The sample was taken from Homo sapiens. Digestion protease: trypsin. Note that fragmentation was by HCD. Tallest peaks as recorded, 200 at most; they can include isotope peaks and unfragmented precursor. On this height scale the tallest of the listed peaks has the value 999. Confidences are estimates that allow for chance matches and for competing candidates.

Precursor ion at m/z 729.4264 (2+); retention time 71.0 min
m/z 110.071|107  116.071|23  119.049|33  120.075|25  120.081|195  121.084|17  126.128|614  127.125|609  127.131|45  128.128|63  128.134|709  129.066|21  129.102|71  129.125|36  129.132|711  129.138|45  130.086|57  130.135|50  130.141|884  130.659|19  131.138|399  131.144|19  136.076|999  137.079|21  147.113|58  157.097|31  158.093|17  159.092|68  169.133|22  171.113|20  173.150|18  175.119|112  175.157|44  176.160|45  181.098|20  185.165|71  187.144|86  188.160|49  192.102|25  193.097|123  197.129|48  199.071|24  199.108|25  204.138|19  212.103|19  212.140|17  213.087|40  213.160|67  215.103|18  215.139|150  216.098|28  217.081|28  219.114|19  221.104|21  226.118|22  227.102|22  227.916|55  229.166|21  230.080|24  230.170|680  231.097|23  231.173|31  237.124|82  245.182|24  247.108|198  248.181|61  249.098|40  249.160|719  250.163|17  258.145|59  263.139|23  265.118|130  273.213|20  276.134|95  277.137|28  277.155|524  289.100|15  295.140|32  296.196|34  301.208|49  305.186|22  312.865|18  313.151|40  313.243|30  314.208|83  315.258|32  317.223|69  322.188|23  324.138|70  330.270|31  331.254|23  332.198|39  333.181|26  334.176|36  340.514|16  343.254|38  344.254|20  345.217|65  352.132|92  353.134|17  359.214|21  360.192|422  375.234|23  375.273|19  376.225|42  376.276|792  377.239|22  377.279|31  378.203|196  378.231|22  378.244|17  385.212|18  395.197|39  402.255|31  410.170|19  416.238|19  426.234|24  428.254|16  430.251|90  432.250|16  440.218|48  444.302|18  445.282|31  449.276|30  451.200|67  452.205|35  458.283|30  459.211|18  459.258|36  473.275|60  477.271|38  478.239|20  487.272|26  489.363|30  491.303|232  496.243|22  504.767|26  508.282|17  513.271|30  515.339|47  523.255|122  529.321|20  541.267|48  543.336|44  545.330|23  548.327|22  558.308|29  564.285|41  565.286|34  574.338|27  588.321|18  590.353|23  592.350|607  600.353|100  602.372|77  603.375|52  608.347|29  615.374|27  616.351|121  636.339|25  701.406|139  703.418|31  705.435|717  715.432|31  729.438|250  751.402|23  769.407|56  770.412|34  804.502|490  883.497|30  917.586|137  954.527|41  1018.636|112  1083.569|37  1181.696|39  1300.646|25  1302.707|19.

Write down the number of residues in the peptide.
10 residues in total.

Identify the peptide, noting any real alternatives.
#1 YLYTLVITDK(tmt) [99%]

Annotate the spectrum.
{"136.076": "immonium Y", "130.141": "tag reporter", "376.276": "y1", "249.160": "a2", "705.435": "y4", "129.132": "tag reporter", "128.134": "tag reporter", "230.170": "cleaved tag", "126.128": "tag reporter", "127.125": "tag reporter", "592.350": "y3", "277.155": "b2", "804.502": "y5", "360.192": "int LYT-18", "131.138": "tag reporter", "491.303": "y2", "247.108": "int YT-18", "378.203": "int LYT", "215.139": "int TL", "917.586": "y6", "265.118": "int YT", "523.255": "b4-18", "1018.636": "y7", "187.144": "int TL-28", "314.208": "int TLV", "237.124": "int YT-28", "185.165": "int LV-28", "213.160": "int LV", "128.128": "tag reporter", "130.135": "tag reporter", "541.267": "b4", "440.218": "b3", "197.129": "int TL-18", "129.138": "tag reporter", "127.131": "tag reporter", "1181.696": "y8", "477.271": "int YTLV", "129.125": "tag reporter", "296.196": "int TLV-18", "377.279": "y1 isotope", "231.173": "cleaved tag isotope", "513.271": "a4", "217.081": "int TD", "574.338": "y3-18", "636.339": "b5-18", "199.071": "int TD-18", "137.079": "immonium Y isotope", "131.144": "tag reporter", "250.163": "a2 isotope"}